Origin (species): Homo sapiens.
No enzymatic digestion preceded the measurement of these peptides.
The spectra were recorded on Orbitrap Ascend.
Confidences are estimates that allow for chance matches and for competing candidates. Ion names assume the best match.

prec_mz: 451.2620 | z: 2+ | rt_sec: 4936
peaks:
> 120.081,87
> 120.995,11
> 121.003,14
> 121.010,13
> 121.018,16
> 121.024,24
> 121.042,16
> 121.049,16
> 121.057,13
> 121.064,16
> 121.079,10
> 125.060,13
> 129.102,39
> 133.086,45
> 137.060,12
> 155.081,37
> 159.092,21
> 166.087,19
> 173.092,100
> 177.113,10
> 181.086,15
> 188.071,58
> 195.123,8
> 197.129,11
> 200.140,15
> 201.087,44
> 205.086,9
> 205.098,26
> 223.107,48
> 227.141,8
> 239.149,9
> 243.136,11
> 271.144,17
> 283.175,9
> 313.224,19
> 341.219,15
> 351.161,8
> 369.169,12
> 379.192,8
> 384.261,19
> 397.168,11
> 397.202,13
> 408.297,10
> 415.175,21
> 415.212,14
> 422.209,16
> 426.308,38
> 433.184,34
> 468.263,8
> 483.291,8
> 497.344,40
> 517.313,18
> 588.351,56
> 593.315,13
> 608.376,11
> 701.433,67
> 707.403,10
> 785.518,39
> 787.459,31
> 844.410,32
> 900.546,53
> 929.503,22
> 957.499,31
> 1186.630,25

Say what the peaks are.
205.098 (y1 +W); 517.313 (y4 +KLA); 588.351 (y5 +A); 701.433 (y6 +L); 201.087 (b2 +AE); 608.376 (b6-H2O); 173.092 (a2); 313.224 (int. LAK); 384.261 (int. AKLA); 426.308 (int. LAKL); 159.092 (imm W)

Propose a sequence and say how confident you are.
AELAKLAW
Confidence in the match: secure, 98%
Also possible: -

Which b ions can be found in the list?
b2.